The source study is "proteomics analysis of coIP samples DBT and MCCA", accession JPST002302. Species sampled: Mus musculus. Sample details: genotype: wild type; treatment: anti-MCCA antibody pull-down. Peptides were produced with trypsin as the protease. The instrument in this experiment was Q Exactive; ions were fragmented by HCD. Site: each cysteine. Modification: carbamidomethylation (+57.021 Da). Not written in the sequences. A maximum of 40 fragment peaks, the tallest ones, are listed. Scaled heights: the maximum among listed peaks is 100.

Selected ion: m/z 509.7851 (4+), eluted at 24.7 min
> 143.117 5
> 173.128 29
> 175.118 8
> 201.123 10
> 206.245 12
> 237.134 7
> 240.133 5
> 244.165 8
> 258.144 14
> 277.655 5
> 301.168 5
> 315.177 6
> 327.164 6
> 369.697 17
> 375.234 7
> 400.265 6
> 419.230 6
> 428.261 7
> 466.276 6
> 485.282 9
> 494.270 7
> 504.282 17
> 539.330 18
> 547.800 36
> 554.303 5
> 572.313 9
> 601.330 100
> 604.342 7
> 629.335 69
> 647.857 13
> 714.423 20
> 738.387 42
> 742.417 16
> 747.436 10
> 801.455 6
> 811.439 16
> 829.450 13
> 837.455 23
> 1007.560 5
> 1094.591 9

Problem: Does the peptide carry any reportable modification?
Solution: None.

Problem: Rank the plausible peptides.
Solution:
1. RTGIGSGLSLSGIVHPELSR [99%]

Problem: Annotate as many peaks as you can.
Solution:
mz,ion
601.330,y5
629.335,b7
738.387,y6
547.800,y10^2
173.128,int(LS-CO)
837.455,y7
714.423,a8
369.697,y6^2
742.417,b8
811.439,b9-H2O
258.144,int(IGS)
647.857,y12^2
829.450,b9
201.123,int(LS)
1094.591,y10
485.282,b5
572.313,b6
175.118,y1
604.342,y11^2
237.134,int(VH)
375.234,y3
428.261,b4
400.265,a4
419.230,y7^2
801.455,a9
315.177,b3
554.303,b6-H2O
277.655,b6-H2O^2
240.133,int(IGS-H2O)
1007.560,y9
301.168,y5^2

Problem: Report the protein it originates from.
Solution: Very long-chain specific acyl-CoA dehydrogenase, mitochondrial (Acadvl, P50544), residues 513 to 532.

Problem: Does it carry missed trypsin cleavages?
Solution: After R1; 1 in total.

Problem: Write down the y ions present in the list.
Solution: y1, y3, y5, y6, y7, y9, y10, y11 and y12.

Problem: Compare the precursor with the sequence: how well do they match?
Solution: Using the theoretical m/z of 509.7866, one obtains an error of -3.0 ppm.